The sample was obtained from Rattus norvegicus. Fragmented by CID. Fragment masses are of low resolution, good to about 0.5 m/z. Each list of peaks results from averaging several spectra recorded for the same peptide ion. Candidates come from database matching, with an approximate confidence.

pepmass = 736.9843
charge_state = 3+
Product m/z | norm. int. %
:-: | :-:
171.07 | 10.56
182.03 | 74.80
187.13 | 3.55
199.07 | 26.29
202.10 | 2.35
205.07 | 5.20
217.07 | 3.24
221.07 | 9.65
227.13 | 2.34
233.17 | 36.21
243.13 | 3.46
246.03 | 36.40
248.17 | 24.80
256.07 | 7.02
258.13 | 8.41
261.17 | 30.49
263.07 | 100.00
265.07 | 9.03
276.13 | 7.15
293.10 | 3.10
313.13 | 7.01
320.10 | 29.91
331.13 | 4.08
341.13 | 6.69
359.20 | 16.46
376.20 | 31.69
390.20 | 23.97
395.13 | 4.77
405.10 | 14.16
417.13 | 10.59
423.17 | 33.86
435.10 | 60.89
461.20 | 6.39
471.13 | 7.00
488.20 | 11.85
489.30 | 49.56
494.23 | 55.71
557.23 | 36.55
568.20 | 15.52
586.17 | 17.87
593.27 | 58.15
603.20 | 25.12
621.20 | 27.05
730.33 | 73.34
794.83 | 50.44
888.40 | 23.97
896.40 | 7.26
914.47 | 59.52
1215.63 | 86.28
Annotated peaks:
- 258.13: y2-H2O
- 263.07: b2
- 276.13: y2
- 320.10: b3
- 405.10: y3-H2O
- 417.13: b4-H2O
- 423.17: y3
- 435.10: b4
- 494.23: y4
- 593.27: y5
- 603.20: b6-H2O
- 621.20: b6
- 730.33: y6
- 794.83: y14 2+
- 888.40: y16 2+
- 896.40: y8-H2O
- 914.47: y8
Peptide: DM[+15.9949]GDSVSEESNQALHVAM[+15.9949]EK - secure
Modifications: oxidation on M2 and oxidation on M18
Theoretical neutral mass: 2207.9311 Da
Share of listed intensity explained: 51%
Backbone bonds with an ion: 10 of 19
Protein match: Golgin subfamily A member 2 (Golga2, Q62839)
Position in protein: 784-803
Species: Rattus norvegicus